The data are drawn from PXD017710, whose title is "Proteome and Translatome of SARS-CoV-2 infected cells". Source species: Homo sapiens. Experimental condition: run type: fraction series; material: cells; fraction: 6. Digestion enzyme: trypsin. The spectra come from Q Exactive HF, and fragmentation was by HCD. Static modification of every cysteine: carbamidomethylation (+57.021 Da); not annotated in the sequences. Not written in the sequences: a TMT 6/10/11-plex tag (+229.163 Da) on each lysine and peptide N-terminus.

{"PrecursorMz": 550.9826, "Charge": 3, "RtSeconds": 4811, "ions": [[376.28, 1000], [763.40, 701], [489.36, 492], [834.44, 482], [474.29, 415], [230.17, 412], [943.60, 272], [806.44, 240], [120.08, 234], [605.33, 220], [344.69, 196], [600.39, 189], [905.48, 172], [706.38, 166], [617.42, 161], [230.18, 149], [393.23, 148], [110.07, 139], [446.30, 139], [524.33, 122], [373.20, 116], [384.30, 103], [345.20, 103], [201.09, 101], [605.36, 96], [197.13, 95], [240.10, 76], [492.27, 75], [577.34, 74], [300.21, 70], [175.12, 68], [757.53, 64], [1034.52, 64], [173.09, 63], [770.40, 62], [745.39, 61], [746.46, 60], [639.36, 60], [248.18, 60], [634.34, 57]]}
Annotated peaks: y1+ +K 376.28; y2+ +I 489.36; y3+ +Q 617.42; y4+ +E 746.46; b2+ +PF 474.29; b3+ +M 605.33; b4+ +T 706.38; b5+ +G 763.40; b6+ +A 834.44; b7+ +A 905.48; b8+ +E 1034.52; y3-NH3+ 600.39; b5-H2O+ 745.39; a2+ 446.30; a3+ 577.34; a6+ 806.44; internal AE-CO 173.09; internal AE 201.09; imm F 120.08; whole tag 230.17
Candidate: PFMTGAAEQIK (confidence 99%)
Precursor error: +2.6 ppm
Matched intensity: 72%
Precursor neutral mass: 1649.926 Da